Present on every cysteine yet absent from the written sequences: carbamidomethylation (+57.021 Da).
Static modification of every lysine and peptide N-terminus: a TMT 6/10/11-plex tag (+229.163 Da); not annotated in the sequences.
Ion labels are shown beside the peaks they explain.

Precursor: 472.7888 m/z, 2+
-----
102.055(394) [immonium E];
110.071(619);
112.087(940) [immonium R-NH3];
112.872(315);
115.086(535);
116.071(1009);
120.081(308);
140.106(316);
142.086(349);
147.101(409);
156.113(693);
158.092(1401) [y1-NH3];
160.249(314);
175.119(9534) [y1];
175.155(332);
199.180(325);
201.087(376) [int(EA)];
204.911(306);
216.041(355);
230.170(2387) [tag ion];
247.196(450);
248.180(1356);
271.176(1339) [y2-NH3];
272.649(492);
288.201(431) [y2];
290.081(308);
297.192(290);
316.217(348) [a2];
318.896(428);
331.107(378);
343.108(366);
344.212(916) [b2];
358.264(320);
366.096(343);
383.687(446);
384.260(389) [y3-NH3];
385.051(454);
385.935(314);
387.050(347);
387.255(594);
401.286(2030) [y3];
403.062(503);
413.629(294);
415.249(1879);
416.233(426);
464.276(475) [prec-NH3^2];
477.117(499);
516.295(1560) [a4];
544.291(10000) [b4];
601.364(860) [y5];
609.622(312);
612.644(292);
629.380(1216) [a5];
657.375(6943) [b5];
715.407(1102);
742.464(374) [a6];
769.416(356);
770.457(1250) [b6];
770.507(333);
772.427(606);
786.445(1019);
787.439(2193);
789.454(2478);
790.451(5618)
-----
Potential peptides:
1. GGEALLR, probability 70%
2. other, probability 30%
Precursor neutral mass: 943.563 Da

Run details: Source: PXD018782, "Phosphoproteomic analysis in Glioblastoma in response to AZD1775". The specimen is from Homo sapiens. Urea lysis, DTT/iodoacetamide, trypsin digestion, C18 desalting, TMT6/TMT10 (or TMT5) labelling; phosphotyrosine immunoprecipitation plus Fe-NTA spin column enrichment (supernatant kept); nanoLC on Agilent 1200 with Q Exactive/HF data-dependent acquisition. Conditions of this sample: strain: patient-derived xenograft line GBM12; material: glioblastoma xenograft tumour tissue; health: glioblastoma; method: TMT10plex labelling. The protease used was trypsin. The spectra were recorded with HCD fragmentation.